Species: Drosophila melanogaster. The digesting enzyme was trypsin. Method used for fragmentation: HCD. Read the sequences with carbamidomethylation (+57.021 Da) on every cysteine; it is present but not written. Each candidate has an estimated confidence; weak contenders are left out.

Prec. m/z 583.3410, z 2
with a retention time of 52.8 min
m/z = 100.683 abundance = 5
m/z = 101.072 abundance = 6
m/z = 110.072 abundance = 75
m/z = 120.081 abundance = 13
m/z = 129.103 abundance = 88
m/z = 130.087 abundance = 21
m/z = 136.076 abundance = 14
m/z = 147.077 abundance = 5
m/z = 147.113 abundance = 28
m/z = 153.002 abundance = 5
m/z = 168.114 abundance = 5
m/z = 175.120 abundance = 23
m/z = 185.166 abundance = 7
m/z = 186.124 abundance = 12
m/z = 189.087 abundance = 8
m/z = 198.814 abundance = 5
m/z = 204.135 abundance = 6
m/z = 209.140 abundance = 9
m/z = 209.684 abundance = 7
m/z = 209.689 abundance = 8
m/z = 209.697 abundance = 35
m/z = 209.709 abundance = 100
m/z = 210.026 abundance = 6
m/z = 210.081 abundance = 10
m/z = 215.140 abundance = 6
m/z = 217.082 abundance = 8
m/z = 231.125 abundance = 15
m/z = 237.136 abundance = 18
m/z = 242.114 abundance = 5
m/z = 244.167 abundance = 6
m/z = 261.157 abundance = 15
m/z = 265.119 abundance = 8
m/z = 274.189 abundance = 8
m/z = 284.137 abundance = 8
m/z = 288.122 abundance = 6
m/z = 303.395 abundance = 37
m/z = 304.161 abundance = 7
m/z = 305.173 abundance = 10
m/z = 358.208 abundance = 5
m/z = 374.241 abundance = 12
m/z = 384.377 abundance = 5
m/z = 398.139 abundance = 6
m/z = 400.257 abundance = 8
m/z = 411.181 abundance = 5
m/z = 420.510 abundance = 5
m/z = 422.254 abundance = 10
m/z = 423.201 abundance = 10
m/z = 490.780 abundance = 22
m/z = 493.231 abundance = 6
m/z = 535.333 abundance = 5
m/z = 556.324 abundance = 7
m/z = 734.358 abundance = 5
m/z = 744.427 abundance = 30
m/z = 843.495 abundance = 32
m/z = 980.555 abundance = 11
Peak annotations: {"y1": 147.113, "y2": 204.135, "y3": 261.157, "y4": 374.241, "y7": 744.427, "y8": 843.495, "y9": 980.555, "y9(2+)": 490.780, "b2": 186.124, "b4": 422.254, "b5": 535.333, "y1-18": 129.103, "y1-17": 130.087, "b2-18": 168.114, "b3-18": 305.173, "imm(Q)": 101.072, "imm(H)": 110.072}
First choice: GKHVLEQLGGK (near certain)
Molecular formula: C51H88N16O15 | Calculated mass: 1164.6615 Da | Error: +5.1 ppm | Share of listed intensity explained: 46% | Bonds covered: 8 of 10 | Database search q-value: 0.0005 | Neutral mass: 1164.667 Da | Stretches of unproven order: G1-K2, E6-Q7